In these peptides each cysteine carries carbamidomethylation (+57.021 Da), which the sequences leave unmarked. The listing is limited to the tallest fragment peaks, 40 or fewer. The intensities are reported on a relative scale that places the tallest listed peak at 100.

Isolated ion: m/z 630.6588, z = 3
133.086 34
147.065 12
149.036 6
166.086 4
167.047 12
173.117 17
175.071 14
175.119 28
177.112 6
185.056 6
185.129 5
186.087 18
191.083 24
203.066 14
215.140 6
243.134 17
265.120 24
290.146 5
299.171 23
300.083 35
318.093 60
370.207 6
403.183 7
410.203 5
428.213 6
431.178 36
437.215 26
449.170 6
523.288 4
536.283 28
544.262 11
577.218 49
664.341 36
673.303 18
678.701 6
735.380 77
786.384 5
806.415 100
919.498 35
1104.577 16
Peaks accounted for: y1+ at 175.119 | y2+ at 290.146 | y3+ at 437.215 | y4+ at 536.283 | y5+ at 664.341 | y6+ at 735.380 | y7+ at 806.415 | y8+ at 919.498 | y10+ at 1104.577 | b2+ at 203.066 | b3+ at 318.093 | b4+ at 431.178 | b5+ at 544.262 | b6+ at 673.303 | b7+ at 786.384 | b2-H2O+ at 185.056 | b3-H2O+ at 300.083 | a2+ at 175.071 | a4+ at 403.183 | int IA at 185.129 | int GQ at 186.087 | int IE-CO at 215.140 | int IE at 243.134 | int LGQ at 299.171 | int GQIA at 370.207 | int ELGQ at 428.213
Potential peptides: {"DSDLIELGQIAAQVFDR": 0.99}
Modifications: none
Chemical formula: C82H132N22O29
Theoretical neutral mass: 1888.9531 Da
Error: +0.8 ppm
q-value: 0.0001
Protein: Cyanophycin synthetase (cphA, P73833)
Protein positions: 779-795
Protein's organism: Synechocystis sp.
Measured neutral mass: 1888.955 Da
Stretches of unproven order: D1-S2, G8-Q9

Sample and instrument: The sample was prepared from Synechocystis sp. PCC 6803 substr. GT-I. Conditions of this sample: strain: PCC 6803 substrain GT-I; material: cells; medium: BG-11; setting: turbidostat photobioreactor, artificial day-night light regime, 7% CO2. Proteins were cut into peptides with trypsin. Which instrument and fragmentation? Q Exactive HF and HCD.